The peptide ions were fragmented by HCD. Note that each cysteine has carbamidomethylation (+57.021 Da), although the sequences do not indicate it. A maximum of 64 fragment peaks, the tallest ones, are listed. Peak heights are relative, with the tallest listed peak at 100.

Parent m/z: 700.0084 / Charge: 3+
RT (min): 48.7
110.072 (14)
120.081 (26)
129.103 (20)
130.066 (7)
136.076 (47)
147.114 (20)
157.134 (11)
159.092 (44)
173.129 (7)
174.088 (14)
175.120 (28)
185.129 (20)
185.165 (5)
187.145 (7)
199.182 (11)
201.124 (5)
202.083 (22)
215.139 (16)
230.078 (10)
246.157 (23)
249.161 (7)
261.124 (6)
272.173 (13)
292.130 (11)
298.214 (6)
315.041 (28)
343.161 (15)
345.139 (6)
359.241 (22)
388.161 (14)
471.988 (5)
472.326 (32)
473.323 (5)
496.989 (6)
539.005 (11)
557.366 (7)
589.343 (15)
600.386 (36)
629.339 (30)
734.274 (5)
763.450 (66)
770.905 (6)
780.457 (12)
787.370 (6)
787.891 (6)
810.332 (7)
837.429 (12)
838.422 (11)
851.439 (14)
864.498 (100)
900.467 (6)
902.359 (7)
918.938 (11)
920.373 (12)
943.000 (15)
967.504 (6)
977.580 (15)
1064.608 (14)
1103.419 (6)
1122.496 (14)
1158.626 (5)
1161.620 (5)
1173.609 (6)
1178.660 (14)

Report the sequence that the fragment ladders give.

Precursor at m/z 700.0084 and 3+, hence neutral mass 2097.003 Da.

The y ladder begins at 19.018 (water plus a proton) and is read from the C-terminus:
y1 175.120: +156.102 = R
y2 246.157: +71.037 = A
y3 359.241: +113.084 = L/I
y4 472.326: +113.085 = L/I
y5 600.386: +128.060 = Q
y6 763.450: +163.064 = Y
y7 864.498: +101.048 = T
y8 977.580: +113.082 = L/I
y9 1064.608: +87.028 = S
y10 1178.660: +114.052 = N
Between the last y ion and the whole peptide (MH+): 919.35 = an unread stretch

b ladder, starting at 1.007 for a proton, read from the N-terminus:
b2 202.083: +201.076 = a gap that may be N + S (this step gives no order)
b3 388.161: +186.078 = W

Given the precursor mass, the b ion at 388.161 and the y ion at 1178.660 break bonds that are 532.20 apart: an unread stretch

Result: [201.076]W[532.20]NSLTYQLLAR, incomplete where a mass is shown. L is written for L/I.

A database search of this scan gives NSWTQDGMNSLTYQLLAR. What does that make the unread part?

The gap of 201.076 is NS, calculated 201.075.
The gap of 532.20 is TQDGM, calculated 532.195.
Total: 2096.995 Da calculated, 2097.003 Da from the precursor.

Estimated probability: 0.99
Peaks accounted for: imm. Y (136.08) | int LA-CO (157.13) | imm. W (159.09) | int SL-CO (173.13) | a2 (174.09) | y1 (175.12) | int LA (185.13) | int LT-CO (187.15) | int SL (201.12) | b2 (202.08) | int LT (215.14) | y2 (246.16) | int YQ (292.13) | int LLA (298.21) | int TQD (345.14) | y3 (359.24) | b3 (388.16) | y4 (472.33) | y5 (600.39) | y6 (763.45) | y7 (864.50) | b8-H2O (902.36) | y8 (977.58) | y9 (1064.61) | b10-H2O (1103.42) | y10-NH3 (1161.62) | y10 (1178.66)